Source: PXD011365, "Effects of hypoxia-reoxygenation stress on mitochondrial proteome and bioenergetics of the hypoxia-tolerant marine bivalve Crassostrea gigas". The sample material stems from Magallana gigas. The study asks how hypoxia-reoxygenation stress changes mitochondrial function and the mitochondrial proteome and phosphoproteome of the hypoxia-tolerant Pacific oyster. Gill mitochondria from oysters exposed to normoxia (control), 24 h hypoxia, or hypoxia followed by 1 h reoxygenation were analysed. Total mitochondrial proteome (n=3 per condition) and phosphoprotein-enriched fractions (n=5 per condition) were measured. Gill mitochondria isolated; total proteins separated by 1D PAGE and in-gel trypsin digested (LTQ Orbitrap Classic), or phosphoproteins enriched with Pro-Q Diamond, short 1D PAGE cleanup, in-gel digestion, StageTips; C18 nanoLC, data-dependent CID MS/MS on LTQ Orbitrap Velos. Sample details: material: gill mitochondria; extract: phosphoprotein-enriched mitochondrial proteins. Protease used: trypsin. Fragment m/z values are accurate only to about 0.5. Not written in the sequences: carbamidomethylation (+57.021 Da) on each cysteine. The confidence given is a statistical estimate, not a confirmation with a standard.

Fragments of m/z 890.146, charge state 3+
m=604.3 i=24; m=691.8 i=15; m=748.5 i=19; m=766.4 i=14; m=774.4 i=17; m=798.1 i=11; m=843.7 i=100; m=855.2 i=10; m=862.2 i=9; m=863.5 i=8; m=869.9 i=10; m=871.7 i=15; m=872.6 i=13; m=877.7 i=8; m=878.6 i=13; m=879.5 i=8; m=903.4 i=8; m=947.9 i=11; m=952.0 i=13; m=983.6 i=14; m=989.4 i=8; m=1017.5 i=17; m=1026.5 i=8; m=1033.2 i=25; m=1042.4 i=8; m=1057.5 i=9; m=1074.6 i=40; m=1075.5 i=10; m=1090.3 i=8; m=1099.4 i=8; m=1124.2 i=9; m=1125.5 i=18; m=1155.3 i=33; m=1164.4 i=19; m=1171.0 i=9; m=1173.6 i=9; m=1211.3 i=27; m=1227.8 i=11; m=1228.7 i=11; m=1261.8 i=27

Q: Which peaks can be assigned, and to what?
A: y5 at 604.3, y7 at 774.4, y8 at 903.4, y9 at 1017.5, y10 at 1074.6, y11 at 1173.6, y18²⁺ at 952.0, y22²⁺ at 1164.4, b7 at 766.4, b8 at 879.5, b9 at 1026.5, b10 at 1125.5, b13²⁺ at 691.8, b14²⁺ at 748.5, b15²⁺ at 798.1, b18²⁺ at 947.9, b19²⁺ at 983.6, b20²⁺ at 1033.2, b23²⁺ at 1211.3, b24²⁺ at 1261.8, y10-NH3 at 1057.5, y10 iso1 at 1075.5

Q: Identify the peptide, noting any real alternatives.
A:
- VNQPDLVLFVGEALVGNEAVDQLTK [99%]

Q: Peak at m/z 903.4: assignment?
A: The signal at m/z 903.4 corresponds to y8, namely the last 8 residues (EAVDQLTK), charge 1+.